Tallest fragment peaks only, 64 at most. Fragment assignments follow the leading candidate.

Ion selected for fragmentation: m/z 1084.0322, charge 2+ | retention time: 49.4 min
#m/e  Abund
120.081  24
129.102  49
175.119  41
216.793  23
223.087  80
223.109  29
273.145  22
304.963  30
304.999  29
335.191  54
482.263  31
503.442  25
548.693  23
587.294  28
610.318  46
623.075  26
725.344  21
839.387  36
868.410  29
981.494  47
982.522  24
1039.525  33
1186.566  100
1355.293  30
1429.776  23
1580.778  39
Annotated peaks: 1186.566: y10; 335.191: y3; 129.102: y1-18; 981.494: b9; 610.318: y5; 1580.778: y14; 839.387: y7; 1039.525: y9; 482.263: y4; 868.410: b8; 587.294: b5; 120.081: imm(F); 725.344: y6
Top hit: SKEIESGHIFTVNDQFTSK (95%)
Chemical formula: C95H147N25O33
Theoretical neutral mass: 2166.0593 Da
Mass error: -4.4 ppm
Explained intensity: 57%
Cleavages seen: 9 of 18
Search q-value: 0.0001
Measured neutral mass: 2166.050 Da
Order not shown by the fragments: S1-E5, S6-H8, T11-V12, T17-K19

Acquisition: The origin of the sample is Mus musculus. The sample: material: male germ cells; fraction: fraction 2. The digestion used trypsin. Spectra from Q Exactive HF, fragmentation method HCD.